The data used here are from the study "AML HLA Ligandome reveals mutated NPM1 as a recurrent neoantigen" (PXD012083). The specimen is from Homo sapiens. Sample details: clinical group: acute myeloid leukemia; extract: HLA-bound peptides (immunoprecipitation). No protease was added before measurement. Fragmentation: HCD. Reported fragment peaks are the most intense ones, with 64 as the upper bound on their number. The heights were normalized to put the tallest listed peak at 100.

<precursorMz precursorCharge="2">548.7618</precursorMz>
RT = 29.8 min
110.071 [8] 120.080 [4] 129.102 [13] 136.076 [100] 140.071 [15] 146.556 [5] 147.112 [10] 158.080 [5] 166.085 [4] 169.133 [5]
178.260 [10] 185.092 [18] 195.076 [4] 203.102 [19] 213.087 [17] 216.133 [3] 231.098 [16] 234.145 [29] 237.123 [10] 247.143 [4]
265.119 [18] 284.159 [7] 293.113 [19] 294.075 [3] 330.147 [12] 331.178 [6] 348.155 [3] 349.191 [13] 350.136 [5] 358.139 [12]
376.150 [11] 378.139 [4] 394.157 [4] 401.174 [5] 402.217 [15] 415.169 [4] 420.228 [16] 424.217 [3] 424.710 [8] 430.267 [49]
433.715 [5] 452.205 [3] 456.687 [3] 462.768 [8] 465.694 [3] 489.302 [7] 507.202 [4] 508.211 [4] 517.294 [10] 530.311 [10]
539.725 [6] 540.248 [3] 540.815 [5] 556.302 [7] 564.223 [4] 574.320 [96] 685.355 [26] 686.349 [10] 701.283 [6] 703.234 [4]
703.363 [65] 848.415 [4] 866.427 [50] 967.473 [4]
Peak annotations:
129.102: y1-H2O
136.076: Imm-Y
147.112: y1
185.092: internal-SP
203.102: a2
213.087: b2-H2O
216.133: y2-H2O
231.098: b2
234.145: y2
237.123: internal-TY-CO
265.119: internal-TY
284.159: internal-SPV
293.113: internal-YE
350.136: internal-YEG
376.150: b3-H2O
394.157: b3
424.710: y8-H2O²⁺
430.267: y4
433.715: y8²⁺
517.294: y5
540.248: prec-NH3²⁺
574.320: y6
685.355: y7-H2O
703.363: y7
848.415: y8-H2O
866.427: y8
967.473: y9
Proposed sequence: ETYEGSPVSK, almost certain
Theoretical neutral mass: 1095.5084 Da
Precursor mass error: +0.6 ppm
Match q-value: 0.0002
Protein match: Ribonucleoside-diphosphate reductase large subunit (RRM1, P23921)
Protein positions: 554-563
Protein's organism: Homo sapiens
Precursor neutral mass: 1095.509 Da
Order taken from the database: P7-V8